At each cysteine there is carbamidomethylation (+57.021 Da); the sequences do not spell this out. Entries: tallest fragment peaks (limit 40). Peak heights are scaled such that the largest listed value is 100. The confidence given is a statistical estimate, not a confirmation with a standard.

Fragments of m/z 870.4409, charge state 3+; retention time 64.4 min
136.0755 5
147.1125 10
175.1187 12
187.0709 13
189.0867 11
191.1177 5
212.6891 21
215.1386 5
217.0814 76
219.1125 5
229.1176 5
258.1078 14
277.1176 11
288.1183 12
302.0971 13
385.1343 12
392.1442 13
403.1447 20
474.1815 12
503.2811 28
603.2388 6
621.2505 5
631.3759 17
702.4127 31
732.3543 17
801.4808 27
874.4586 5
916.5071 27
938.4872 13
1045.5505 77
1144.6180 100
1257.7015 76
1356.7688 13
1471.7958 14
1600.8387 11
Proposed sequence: TDADAFLGAFQ(+0.98)DVLVEN(+0.98)VAKGEAVK (confidence 0.98)
PTMs: deamidation on Q11 and deamidation on N17
Molecular formula: C116H181N27O41
Theoretical neutral mass: 2608.2908 Da
Precursor mass error: +3.8 ppm
Matched intensity: 92%
Backbone bonds with an ion: 19 of 24
Measured neutral mass: 2608.301 Da
Stretches of unproven order: T1-D2, G8-A9, G21-V24
Assignments:
147.1125  y1 +K
503.2811  y5
631.3759  y6 +K
702.4127  y7 +A
801.4808  y8 +V
916.5071  y9 +N(+0.98)
1045.5505  y10 +E
1144.6180  y11 +V
1257.7015  y12 +L
1356.7688  y13 +V
1471.7958  y14 +D
1600.8387  y15 +Q(+0.98)
874.4586  y16^2+ +F
938.4872  y18^2+ +GA
217.0814  b2 +TD
288.1183  b3 +A
403.1447  b4 +D
474.1815  b5 +A
621.2505  b6 +F
385.1343  b4-18
603.2388  b6-18
189.0867  a2
187.0709  int DA
191.1177  int AF-28
219.1125  int AF
229.1176  int VE
258.1078  int ADA
277.1176  int FQ(+0.98)
302.0971  int DAD
392.1442  int FQ(+0.98)D

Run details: Proteins were cut into peptides with trypsin. Data acquired on Q Exactive HF.